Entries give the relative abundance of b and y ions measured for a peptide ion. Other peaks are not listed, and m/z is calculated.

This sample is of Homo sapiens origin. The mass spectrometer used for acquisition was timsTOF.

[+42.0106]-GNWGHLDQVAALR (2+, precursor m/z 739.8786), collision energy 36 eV
(1022.574, 100) y9
(707.326, 94) b6
(822.353, 82) b7
(657.404, 77) y6
(288.203, 74) y2
(400.162, 69) b3
(594.242, 68) b5
(529.346, 64) y5
(1191.554, 63) b11
(359.240, 57) y3
(1079.596, 55) y10
(430.277, 52) y4
(772.431, 51) y7
(950.411, 42) b8
(1049.480, 39) b9
(885.515, 38) y8
(1304.638, 30) b12

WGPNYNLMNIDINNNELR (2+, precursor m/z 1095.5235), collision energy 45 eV
(1214.612, 100) y10
(987.485, 60) y8
(1100.569, 59) y9
(618.267, 56) b5
(759.374, 47) y6
(1572.780, 24) y13
(976.435, 21) b8
(1545.715, 19) b13

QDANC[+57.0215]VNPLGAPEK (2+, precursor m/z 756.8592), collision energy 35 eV
(373.208, 100) y3
(711.404, 98) y7
(444.245, 57) y4
(315.130, 56) b3
(614.351, 37) y6
(1140.510, 31) b11
(688.272, 26) b6
(589.203, 23) b5
(924.515, 23) y9
(1069.473, 23) b10
(1012.452, 22) b9
(802.315, 21) b7
(1198.589, 20) y11
(1237.563, 19) b12
(244.093, 19) b2
(1084.546, 16) y10
(501.267, 16) y5
(429.173, 14) b4
(1384.653, 14) y13
(825.446, 13) y8
(899.368, 12) b8
(1269.626, 12) y12

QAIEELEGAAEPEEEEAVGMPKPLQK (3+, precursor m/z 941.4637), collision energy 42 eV
(941.457, 100) b9
(571.272, 85) b5
(1191.081, 71) y22++
(485.308, 64) y4
(1005.496, 62) y19++
(313.187, 59) b3
(1126.559, 49) y21++
(941.467, 48) y17++
(442.230, 29) b4
(1141.537, 18) b11

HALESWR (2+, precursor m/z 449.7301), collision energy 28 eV
(761.394, 100) y6
(209.103, 25) b2
(538.262, 13) b5
(451.230, 10) b4
(448.230, 10) y3
(361.198, 9) y2
(322.187, 7) b3
(690.357, 6) y5
(577.273, 5) y4

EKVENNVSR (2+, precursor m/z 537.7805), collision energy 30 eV
(600.299, 100) b5
(589.305, 93) y5
(258.145, 75) b2
(262.151, 57) y2
(817.416, 49) y7
(945.511, 23) y8
(718.348, 19) y6

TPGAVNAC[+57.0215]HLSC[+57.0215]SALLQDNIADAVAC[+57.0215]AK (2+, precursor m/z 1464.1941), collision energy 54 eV
(805.387, 100) y8
(619.323, 94) y6
(611.315, 61) b7
(908.404, 53) b9
(1388.684, 30) y13

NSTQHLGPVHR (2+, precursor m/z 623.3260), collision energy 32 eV
(565.320, 100) y5
(678.405, 72) y6
(508.299, 38) y4
(568.247, 35) b5
(431.188, 34) b4
(411.246, 31) y3
(934.474, 25) b9
(303.130, 25) b3
(681.331, 23) b6
(1071.533, 23) b10
(943.522, 21) y8
(738.353, 15) b7
(312.178, 11) y2
(815.464, 9) y7
(1044.570, 9) y9

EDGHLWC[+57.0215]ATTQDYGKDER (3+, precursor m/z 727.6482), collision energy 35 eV
(384.188, 100) y6++
(815.352, 90) y13++
(439.157, 79) b4
(606.778, 66) y10++
(547.283, 65) y4
(485.198, 56) b8++
(304.162, 52) y2
(722.312, 50) y12++
(642.297, 45) y11++
(738.321, 42) b6
(1003.913, 42) b17++
(604.305, 40) y5
(1010.454, 40) y8
(449.679, 38) b7++
(871.894, 37) y14++
(939.392, 33) b16++
(969.388, 32) b8
(419.188, 31) y3
(552.241, 30) b5
(767.368, 30) y6
(505.731, 28) y8++
(898.351, 27) b7
(882.395, 23) y7
(968.934, 23) y16++
(1111.501, 22) y9
(1283.586, 21) y11
(1212.549, 21) y10
(1070.436, 19) b9
(1299.542, 14) b11

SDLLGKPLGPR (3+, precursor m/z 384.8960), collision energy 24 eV
(539.330, 100) y5
(419.269, 87) y8++
(724.446, 80) y7
(270.169, 74) y5++
(533.324, 71) y10++
(316.150, 61) b3
(362.727, 60) y7++
(486.256, 59) b5
(442.277, 44) y4
(475.811, 35) y9++
(329.193, 33) y3
(837.531, 31) y8
(667.425, 20) y6
(614.351, 18) b6

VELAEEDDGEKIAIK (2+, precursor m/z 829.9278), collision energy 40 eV
(260.197, 100) y2
(1246.616, 81) y11
(671.325, 76) b6
(873.504, 72) y8
(1328.622, 61) b12
(572.413, 60) y5
(701.456, 60) y6
(1087.443, 58) b10
(342.202, 57) b3
(1117.573, 56) y10
(229.118, 46) b2
(988.531, 44) y9
(758.477, 43) y7
(1399.659, 42) b13
(901.379, 35) b8
(1512.743, 34) b14
(786.352, 32) b7
(413.239, 28) b4
(1317.653, 26) y12
(444.318, 24) y4
(542.282, 24) b5